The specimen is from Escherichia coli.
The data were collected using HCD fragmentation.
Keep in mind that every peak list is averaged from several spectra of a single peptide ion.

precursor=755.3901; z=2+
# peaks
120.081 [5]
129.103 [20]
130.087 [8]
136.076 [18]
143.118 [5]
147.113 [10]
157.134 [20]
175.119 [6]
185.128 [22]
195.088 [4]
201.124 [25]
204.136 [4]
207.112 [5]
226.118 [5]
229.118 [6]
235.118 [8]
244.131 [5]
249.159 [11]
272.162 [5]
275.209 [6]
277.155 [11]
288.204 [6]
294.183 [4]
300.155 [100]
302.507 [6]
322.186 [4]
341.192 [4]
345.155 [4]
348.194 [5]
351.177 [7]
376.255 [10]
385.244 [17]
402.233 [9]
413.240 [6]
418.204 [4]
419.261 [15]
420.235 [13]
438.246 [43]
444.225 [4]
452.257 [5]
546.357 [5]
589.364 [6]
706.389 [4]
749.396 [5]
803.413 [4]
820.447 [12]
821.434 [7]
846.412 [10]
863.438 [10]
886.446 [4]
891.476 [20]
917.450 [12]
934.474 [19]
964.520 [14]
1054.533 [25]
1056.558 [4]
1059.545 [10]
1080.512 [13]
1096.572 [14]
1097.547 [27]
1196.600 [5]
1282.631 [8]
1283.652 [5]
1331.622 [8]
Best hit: IADIYANC(cam)GIT(carb)KK
P(correct): 99%
Elemental formula: C65H108N18O21S | Taxon: Escherichia coli
Peak identities:
mz,ion
129.103,y1-H2O
130.087,y1-NH3
136.076,Y immonium
147.113,y1
157.134,a2
185.128,b2
201.124,int(DI-CO)
229.118,int(DI)
249.159,int(IY-CO)
272.162,a3
275.209,y2
277.155,int(IY)
300.155,b3
348.194,int(IYA)
385.244,a4
402.233,y3-NH3
413.240,b4
419.261,y3
589.364,y5
749.396,y6
846.412,y7-NH3
863.438,y7
917.450,y8-NH3
934.474,y8
1080.512,y9-NH3
1097.547,y9